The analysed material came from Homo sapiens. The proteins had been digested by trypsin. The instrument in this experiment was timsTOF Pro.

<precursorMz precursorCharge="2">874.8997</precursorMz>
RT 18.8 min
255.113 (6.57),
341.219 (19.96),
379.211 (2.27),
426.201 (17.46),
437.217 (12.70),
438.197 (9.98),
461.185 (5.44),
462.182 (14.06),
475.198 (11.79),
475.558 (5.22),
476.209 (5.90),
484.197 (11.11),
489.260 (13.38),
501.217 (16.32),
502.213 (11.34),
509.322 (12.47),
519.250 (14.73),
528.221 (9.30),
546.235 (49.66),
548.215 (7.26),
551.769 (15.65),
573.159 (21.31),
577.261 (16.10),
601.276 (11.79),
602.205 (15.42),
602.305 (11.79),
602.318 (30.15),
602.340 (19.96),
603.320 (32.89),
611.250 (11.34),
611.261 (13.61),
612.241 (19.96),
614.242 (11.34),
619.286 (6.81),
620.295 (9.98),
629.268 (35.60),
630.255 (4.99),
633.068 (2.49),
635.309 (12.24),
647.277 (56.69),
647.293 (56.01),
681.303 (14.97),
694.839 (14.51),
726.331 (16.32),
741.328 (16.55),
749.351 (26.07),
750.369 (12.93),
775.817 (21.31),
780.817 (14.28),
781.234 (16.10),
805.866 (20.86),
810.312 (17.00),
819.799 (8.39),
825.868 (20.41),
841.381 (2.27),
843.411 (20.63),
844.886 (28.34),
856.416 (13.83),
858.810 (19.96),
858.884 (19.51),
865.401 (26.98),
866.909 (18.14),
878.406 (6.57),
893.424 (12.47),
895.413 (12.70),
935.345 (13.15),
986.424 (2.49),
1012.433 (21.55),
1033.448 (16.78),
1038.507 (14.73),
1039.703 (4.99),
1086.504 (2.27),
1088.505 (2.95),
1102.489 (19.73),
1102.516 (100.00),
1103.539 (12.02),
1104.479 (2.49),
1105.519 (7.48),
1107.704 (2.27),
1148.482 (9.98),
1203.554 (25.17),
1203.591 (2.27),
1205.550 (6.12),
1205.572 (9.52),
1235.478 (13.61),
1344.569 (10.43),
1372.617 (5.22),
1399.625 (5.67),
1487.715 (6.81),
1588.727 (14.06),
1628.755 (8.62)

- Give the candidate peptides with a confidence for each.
  1. C(+71.04)SVNATPQQM(+15.99)PQTEK (prob. 99%)

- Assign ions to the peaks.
  1102.516 is y9 | 647.277 is b6 | 546.235 is b5 | 629.268 is b6-H2O | 602.318 is y5 | 749.351 is y6 | 1203.554 is y10 | 501.217 is int. PQQM(+15.99) | 726.331 is b7-H2O | 551.769 is y9++ | 694.839 is y12++ | 475.198 is b4 | 528.221 is b5-H2O | 619.286 is a6 | 1487.715 is y13 | 1372.617 is b12 | 630.255 is b6-NH3

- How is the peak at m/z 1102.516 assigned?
  Identity of m/z 1102.516: y9 - the last 9 residues (PQQMPQTEK), charge 1+.

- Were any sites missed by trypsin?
  Zero missed sites.

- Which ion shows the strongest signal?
  The signal at m/z 1102.516 corresponds to y9, namely the last 9 residues (PQQMPQTEK), charge 1+.